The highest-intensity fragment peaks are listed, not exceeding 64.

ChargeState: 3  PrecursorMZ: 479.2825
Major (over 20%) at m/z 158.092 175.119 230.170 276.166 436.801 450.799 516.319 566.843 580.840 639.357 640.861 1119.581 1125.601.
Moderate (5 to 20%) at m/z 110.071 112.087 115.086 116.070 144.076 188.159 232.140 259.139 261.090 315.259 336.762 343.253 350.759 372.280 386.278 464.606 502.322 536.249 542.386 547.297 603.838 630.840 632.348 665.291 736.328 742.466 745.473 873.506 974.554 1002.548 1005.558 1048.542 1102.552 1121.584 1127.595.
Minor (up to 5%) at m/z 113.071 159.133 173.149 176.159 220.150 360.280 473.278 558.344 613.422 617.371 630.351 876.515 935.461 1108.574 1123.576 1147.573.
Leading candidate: (tmt)-LK(tmt)AEMETR (confidence 0.99)
Formula: C56[13C]8H112N14[15N]2O18S
Theoretical neutral mass: 1434.8270 Da
Cleavages seen: 7 of 7
Protein: Myosin heavy chain 95F (jar, Q01989)
Organism: Drosophila melanogaster
Observed mass: 1434.826 Da
Peak labels: {"y2": 276.166, "b4++": 450.799, "tag ion": 230.170, "y1": 175.119, "b6++": 580.840, "b5++": 516.319, "y1-NH3": 158.092, "y4": 536.249, "y7++": 547.297, "y6": 736.328, "y2-NH3": 259.139, "imm(R-NH3)": 112.087, "b3++": 386.278, "b1": 343.253, "b2++": 350.759, "a1": 315.259, "y5": 665.291, "internal EM": 261.090, "p-H2O+++": 473.278, "internal K(tmt)AE": 558.344}

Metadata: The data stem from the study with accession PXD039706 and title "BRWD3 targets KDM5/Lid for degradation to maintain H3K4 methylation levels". Material from Drosophila melanogaster was analysed. Experimental condition: material: embryos; time: 18-24 h after egg laying; extract: anti-HA immunoprecipitation; mixed conditions: BRWD3-HA IP and Oregon-R control IP, 3 replicates each. Cleavage enzyme: trypsin. These are HCD spectra acquired on Orbitrap Fusion.